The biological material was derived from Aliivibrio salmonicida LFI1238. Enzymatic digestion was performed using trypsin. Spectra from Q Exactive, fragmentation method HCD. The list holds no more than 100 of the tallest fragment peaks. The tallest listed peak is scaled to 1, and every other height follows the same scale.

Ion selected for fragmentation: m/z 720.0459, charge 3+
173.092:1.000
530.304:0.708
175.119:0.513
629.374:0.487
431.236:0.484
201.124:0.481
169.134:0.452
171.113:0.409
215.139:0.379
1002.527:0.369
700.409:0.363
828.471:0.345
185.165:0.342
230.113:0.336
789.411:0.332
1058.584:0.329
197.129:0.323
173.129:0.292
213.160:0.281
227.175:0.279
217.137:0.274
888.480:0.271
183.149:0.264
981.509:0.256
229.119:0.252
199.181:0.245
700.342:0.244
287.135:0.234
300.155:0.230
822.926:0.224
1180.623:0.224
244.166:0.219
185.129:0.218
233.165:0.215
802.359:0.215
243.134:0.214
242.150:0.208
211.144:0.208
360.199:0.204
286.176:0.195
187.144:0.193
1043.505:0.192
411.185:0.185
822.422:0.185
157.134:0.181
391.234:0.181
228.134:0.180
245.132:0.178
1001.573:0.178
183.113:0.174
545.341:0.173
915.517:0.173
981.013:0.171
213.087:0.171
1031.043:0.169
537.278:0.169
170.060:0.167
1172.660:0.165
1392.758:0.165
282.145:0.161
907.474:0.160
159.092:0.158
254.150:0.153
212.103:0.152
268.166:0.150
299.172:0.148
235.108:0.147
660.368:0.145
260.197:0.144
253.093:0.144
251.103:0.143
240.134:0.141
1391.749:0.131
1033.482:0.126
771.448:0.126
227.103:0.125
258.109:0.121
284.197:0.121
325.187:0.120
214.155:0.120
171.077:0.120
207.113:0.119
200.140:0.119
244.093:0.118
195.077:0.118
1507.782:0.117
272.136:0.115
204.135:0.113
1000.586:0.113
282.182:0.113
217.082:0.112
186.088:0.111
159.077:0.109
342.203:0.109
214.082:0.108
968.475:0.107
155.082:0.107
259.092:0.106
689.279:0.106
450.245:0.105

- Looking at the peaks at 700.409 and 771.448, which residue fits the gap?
  gap=71.039; residue=alanine (A); residue mass=71.037

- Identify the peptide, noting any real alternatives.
  LMEEEGILAGISSGAAVVAANR (prob. 0.99)

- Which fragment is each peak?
  y5 = 530.304; y1 = 175.119; y6 = 629.374; y4 = 431.236; y11 = 1002.527; y7 = 700.409; y9 = 828.471; a2 = 217.137; int. SGAA = 287.135; int. EGI = 300.155; b7 = 802.359; int. LAG = 242.150; y3 = 360.199; b10 = 1043.505; b2 = 245.132; int. EGI-H2O = 282.145; int. GAAV = 299.172; y8 = 771.448; int. GIL = 284.197; y2-NH3 = 272.136; b9-H2O = 968.475; b6 = 689.279